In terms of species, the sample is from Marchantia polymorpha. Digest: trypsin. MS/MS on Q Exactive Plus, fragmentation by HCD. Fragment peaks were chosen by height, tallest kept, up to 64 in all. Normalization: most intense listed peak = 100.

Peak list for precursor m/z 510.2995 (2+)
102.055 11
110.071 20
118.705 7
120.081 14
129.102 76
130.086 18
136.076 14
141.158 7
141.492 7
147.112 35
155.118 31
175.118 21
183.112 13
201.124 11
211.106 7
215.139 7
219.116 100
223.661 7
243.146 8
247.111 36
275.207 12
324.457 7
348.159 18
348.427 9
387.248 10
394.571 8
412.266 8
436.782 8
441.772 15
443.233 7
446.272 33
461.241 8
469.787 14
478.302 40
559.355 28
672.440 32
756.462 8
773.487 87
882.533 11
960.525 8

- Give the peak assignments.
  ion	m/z
y1-H2O+	129.102
y1-NH3+	130.086
y1+	147.112
b2-CH4SO+	183.112
int VT	201.124
int TL	215.139
a2+	219.116
int NK	243.146
b2+	247.111
y2+	275.207
b3+	348.159
y7++	387.248
y8++	436.782
b4-H2O+	443.233
y4+	446.272
b4+	461.241
precursor-CH4SO++	478.302
y5+	559.355
y6+	672.440
y7-NH3+	756.462
y7+	773.487

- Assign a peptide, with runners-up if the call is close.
  1) M(+15.99)VTLIGNKK (0.99)